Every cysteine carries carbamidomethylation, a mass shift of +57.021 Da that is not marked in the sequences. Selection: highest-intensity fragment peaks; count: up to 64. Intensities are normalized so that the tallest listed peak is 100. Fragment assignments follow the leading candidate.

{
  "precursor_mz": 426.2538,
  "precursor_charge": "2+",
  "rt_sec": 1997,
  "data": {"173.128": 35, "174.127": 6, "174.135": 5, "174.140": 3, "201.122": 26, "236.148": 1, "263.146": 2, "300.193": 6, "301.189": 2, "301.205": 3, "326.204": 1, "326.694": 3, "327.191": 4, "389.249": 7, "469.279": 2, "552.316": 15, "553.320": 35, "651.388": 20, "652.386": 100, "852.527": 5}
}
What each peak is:
mz,ion
389.249,y(3)
552.316,y(4)
651.388,y(5)
201.122,b(2)
300.193,b(3)
173.128,a(2)
Best candidate: SIVYITR
Confidence: 90%
Alternatives: nothing close
Mods: none
Elemental formula: C39H66N10O11
Calculated mass: 850.4913 Da
Precursor error: +2.1 ppm
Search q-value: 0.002
Peptide ends: one end was not made by the enzyme
Stretches of unproven order: S1-I2, I5-R7

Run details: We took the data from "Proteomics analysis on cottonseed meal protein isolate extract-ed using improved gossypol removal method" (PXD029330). In terms of species, the sample is from Gossypium hirsutum. Sample details: material: cottonseed meal protein isolate; treatment: gossypol removal (phosphoric acid in ethanol). Cleavage enzyme: trypsin. The peptides were measured on TripleTOF 6600.